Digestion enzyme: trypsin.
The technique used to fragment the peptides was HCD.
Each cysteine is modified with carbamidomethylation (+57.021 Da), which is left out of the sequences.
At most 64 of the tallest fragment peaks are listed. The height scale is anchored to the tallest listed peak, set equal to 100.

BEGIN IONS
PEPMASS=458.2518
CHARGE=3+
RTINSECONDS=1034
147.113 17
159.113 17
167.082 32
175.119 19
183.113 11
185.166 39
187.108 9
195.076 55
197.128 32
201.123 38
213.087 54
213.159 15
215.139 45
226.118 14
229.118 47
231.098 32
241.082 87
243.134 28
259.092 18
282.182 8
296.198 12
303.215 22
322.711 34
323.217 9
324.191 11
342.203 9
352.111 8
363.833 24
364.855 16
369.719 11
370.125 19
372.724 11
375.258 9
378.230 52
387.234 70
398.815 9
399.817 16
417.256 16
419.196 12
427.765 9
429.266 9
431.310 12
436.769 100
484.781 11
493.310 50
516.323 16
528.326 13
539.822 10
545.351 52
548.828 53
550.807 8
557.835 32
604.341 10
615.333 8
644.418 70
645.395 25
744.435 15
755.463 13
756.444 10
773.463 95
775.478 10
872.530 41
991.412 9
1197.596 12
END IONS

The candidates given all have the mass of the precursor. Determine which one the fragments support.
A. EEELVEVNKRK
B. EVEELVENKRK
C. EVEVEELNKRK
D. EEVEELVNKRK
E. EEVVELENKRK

Choose A, EEELVEVNKRK. b and y ions matched: 13 for A, 7 for B, 5 for C, 8 for D and 6 for E.

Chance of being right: 99%
Peak labels: 147.113 is y1+, 303.215 is y2+, 431.310 is y3+, 545.351 is y4+, 644.418 is y5+, 322.711 is y5++, 773.463 is y6+, 387.234 is y6++, 872.530 is y7+, 436.769 is y7++, 493.310 is y8++, 557.835 is y9++, 259.092 is b2+, 528.326 is y4-NH3+, 756.444 is y6-NH3+, 378.230 is y6-H2O++, 427.765 is y7-H2O++, 548.828 is y9-H2O++, 241.082 is b2-H2O+, 370.125 is b3-H2O+, 231.098 is a2+, 185.166 is internal LV-CO, 201.123 is internal VE-CO, 213.159 is internal LV, 215.139 is internal EL-CO, 229.118 is internal VE, 243.134 is internal EL, 324.191 is internal ELV-H2O, 342.203 is internal ELV